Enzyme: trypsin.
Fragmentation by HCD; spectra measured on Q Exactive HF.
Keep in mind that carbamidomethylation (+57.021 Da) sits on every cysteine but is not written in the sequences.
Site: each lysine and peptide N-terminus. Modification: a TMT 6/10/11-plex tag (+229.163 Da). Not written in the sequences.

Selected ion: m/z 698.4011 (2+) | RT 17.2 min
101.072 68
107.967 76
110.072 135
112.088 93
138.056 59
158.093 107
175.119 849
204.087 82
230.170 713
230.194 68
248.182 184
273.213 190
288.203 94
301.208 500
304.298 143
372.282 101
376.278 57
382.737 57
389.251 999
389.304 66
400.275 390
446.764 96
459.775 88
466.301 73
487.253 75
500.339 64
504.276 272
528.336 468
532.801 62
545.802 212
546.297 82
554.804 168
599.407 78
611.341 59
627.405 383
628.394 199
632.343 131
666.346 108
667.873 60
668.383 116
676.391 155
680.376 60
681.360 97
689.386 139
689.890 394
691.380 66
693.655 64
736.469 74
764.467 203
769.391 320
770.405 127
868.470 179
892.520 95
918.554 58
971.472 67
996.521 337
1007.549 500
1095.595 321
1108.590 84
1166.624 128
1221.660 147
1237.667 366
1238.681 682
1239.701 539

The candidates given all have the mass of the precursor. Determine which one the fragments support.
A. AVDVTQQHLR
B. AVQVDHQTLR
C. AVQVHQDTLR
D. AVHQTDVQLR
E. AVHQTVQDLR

(C)

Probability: 0.99
Peak annotations:
101.072: immonium Q
110.072: immonium H
112.088: immonium R-NH3
158.093: y1-NH3
175.119: y1
230.170: cleaved tag
273.213: a1
288.203: y2
301.208: b1
372.282: a2
382.737: b5^2+
389.251: y3
400.275: b2
446.764: b6^2+
487.253: y4-NH3
500.339: a3
504.276: y4
528.336: b3
545.802: b8-H2O^2+
546.297: b8-NH3^2+
554.804: b8^2+
599.407: a4
611.341: b9^2+
627.405: b4
632.343: y5
689.386: precursor-H2O^2+
689.890: precursor-NH3^2+
736.469: a5
764.467: b5
769.391: y6
868.470: y7
892.520: b6
996.521: y8
1007.549: b7
1095.595: y9
1108.590: b8
1221.660: b9